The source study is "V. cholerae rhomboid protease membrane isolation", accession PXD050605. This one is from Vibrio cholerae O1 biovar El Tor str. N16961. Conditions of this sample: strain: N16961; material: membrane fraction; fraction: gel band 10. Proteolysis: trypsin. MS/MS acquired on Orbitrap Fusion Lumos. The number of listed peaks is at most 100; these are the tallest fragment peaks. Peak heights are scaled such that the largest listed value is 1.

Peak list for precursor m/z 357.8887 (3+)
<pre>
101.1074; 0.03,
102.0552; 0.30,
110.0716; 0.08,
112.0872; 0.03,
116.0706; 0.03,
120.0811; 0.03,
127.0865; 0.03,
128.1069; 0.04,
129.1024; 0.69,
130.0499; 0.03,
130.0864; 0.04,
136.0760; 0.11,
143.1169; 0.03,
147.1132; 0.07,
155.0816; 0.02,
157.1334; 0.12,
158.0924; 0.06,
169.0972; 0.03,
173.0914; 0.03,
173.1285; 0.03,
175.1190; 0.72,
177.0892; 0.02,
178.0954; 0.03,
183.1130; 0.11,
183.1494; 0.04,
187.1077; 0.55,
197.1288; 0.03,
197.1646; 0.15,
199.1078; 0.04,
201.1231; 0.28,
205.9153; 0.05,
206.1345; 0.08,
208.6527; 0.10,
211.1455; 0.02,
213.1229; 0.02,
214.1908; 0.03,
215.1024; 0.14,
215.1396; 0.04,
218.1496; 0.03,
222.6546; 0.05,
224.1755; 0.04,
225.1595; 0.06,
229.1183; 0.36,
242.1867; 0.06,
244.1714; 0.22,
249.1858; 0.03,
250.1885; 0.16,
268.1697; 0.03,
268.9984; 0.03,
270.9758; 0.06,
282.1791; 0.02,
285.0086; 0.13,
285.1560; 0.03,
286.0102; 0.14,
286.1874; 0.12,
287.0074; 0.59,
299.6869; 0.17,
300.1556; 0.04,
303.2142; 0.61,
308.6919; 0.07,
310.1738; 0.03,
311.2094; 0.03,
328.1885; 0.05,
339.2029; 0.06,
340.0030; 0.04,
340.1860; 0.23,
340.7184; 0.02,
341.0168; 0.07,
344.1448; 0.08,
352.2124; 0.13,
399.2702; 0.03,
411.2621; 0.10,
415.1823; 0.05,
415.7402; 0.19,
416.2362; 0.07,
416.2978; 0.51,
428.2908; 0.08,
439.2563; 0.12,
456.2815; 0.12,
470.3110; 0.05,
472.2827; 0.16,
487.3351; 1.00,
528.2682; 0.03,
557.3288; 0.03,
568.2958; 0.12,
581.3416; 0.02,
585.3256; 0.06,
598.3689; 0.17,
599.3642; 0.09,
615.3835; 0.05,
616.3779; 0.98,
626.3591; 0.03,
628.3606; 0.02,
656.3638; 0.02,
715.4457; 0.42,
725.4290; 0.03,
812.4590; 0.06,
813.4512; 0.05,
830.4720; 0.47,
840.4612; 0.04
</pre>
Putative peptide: KLDVEALKR, probability 99%
Modifications: none
Elemental formula: C47H86N14O14
Precursor mass error: -0.5 ppm
Explained intensity: 69%
Bonds covered: 8 of 8
Protein's organism: Vibrio cholerae
Neutral mass: 1070.644 Da
Identified fragments: 175.1190 -> y1, 303.2142 -> y2, 416.2978 -> y3, 208.6527 -> y3++, 487.3351 -> y4, 244.1714 -> y4++, 616.3779 -> y5, 308.6919 -> y5++, 715.4457 -> y6, 830.4720 -> y7, 415.7402 -> y7++, 472.2827 -> y8++, 242.1867 -> b2, 456.2815 -> b4, 585.3256 -> b5, 656.3638 -> b6, 158.0924 -> y1-NH3, 286.1874 -> y2-NH3, 399.2702 -> y3-NH3, 470.3110 -> y4-NH3, 598.3689 -> y5-H2O, 299.6869 -> y5-H2O++, 812.4590 -> y7-H2O, 813.4512 -> y7-NH3, 224.1755 -> b2-H2O, 225.1595 -> b2-NH3, 339.2029 -> b3-H2O, 340.1860 -> b3-NH3, 439.2563 -> b4-NH3, 568.2958 -> b5-NH3, 101.1074 -> a1, 214.1908 -> a2, 557.3288 -> a5, 352.2124 -> p-NH3+++, 187.1077 -> int(DV-CO), 201.1231 -> int(LD-CO), 215.1024 -> int(DV), 229.1183 -> int(LD), 300.1556 -> int(VEA), 328.1885 -> int(LDV), 344.1448 -> int(DVE), 415.1823 -> int(DVEA), 102.0552 -> imm. E, 112.0872 -> imm. R-NH3